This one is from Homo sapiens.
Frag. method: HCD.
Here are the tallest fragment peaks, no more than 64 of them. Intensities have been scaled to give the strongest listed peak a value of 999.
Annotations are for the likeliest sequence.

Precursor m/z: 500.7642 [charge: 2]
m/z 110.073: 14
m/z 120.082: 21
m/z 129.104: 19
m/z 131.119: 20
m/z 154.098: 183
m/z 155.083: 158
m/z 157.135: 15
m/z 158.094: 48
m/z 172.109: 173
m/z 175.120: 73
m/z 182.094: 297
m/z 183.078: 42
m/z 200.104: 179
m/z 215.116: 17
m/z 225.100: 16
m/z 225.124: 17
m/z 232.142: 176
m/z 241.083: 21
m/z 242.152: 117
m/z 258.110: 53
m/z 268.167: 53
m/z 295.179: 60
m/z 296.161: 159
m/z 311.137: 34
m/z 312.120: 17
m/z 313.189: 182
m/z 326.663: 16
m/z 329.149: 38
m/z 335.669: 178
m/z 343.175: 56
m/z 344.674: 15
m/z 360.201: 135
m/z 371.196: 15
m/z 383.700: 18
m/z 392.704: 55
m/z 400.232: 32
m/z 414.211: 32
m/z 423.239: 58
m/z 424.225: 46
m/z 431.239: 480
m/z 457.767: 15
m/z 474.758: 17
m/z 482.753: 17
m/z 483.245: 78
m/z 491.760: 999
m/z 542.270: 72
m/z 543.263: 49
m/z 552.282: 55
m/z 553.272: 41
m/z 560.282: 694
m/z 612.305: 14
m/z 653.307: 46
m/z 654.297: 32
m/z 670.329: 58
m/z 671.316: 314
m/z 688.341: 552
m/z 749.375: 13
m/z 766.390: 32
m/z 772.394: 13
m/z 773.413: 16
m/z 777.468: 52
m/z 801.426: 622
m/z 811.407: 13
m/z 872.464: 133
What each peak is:
mz,ion
175.120,y1 +R
232.142,y2 +G
360.201,y3 +Q
431.239,y4 +A
560.282,y5 +E
688.341,y6 +Q
344.674,y6²⁺
801.426,y7 +L
872.464,y8 +A
200.104,b2 +QA
313.189,b3 +L
158.094,y1-NH3
215.116,y2-NH3
343.175,y3-NH3
414.211,y4-NH3
542.270,y5-H2O
670.329,y6-H2O
671.316,y6-NH3
335.669,y6-H2O²⁺
392.704,y7-NH3²⁺
182.094,b2-H2O
183.078,b2-NH3
295.179,b3-H2O
296.161,b3-NH3
423.239,b4-H2O
424.225,b4-NH3
552.282,b5-H2O
172.109,a2
491.760,prec-H2O²⁺
242.152,int. LQ
258.110,int. QE
311.137,int. QEA-H2O
329.149,int. QEA
371.196,int. LQE
Top hit: QALQEAQGR - 0.99
Modifications: none
Error: +4.1 ppm
Bond coverage: 8 of 8
Protein: C-type lectin domain family 11 member A (CLEC11A, Q9Y240)
Protein's organism: Homo sapiens
Neutral mass: 999.514 Da
Residues whose order the peaks leave open: none